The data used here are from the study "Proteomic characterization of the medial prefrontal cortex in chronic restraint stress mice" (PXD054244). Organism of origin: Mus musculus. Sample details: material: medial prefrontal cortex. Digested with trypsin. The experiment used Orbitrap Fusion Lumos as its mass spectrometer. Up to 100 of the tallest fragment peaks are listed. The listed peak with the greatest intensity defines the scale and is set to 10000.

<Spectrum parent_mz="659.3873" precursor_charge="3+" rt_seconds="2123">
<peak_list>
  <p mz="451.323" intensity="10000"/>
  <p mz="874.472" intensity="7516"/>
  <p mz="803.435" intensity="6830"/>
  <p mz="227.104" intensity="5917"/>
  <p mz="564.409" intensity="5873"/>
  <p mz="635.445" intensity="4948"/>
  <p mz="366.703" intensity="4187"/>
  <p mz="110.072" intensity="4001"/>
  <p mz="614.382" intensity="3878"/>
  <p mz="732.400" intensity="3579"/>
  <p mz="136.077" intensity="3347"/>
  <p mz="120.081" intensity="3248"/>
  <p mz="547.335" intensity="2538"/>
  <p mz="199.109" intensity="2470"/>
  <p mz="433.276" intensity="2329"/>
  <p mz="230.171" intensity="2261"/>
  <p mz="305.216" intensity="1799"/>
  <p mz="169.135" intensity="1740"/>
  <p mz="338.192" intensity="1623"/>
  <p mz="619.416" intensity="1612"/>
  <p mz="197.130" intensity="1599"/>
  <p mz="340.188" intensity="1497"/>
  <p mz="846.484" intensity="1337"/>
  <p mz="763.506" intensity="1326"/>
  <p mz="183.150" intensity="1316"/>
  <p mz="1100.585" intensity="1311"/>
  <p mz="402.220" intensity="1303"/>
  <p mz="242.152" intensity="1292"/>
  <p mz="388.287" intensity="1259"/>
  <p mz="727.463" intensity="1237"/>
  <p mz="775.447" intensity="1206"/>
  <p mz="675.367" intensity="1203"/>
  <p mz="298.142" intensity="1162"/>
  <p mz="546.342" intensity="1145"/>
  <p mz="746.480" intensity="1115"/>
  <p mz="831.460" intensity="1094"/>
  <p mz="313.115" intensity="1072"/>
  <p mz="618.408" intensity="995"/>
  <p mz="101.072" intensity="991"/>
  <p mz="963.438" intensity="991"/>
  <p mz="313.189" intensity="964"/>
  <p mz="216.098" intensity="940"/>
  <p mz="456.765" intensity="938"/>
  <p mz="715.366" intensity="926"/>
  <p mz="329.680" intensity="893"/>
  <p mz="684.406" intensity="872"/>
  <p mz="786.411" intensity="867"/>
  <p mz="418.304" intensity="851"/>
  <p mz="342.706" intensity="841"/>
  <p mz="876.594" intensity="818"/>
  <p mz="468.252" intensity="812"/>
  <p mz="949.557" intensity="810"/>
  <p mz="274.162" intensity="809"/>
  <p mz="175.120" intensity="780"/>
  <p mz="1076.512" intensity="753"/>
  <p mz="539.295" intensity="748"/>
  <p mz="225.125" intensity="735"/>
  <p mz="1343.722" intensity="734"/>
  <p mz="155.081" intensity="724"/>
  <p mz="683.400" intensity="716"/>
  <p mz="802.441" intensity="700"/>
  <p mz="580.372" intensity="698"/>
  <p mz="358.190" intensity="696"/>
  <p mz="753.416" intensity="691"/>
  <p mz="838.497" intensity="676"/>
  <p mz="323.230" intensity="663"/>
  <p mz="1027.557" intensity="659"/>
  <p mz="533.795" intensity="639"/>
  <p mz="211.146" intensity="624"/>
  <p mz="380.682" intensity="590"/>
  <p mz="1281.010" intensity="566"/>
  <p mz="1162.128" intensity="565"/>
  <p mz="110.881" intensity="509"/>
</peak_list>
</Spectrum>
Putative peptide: [TMTpro]-QNQGAAPEIQALK[TMTpro] 0.99
Modifications: a TMTpro tag on the N-terminus and a TMTpro tag on K13
Molecular formula: C74[13C]14H148N20[15N]4O26
Monoisotopic mass: 1975.1348 Da
Mass error: +2.7 ppm
Backbone bonds with an ion: 10 of 12
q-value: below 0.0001
Stretches of unproven order: N2-Q3, P7-E8
Peak identities:
ion	m/z
immonium Q	101.072
int(APE)	298.142
cleaved tag	305.216
int(IQA)	313.189
int(PEI)	340.188
b1	433.276
y1	451.323
y2	564.409
y9-NH3^2	614.382
y3-NH3	618.408
y3	635.445
b3	675.367
b4-NH3	715.366
b4	732.400
y4-NH3	746.480
y4	763.506
a5	775.447
b5-NH3	786.411
b5	803.435
a6	846.484
b6	874.472
y5	876.594
b8	1100.585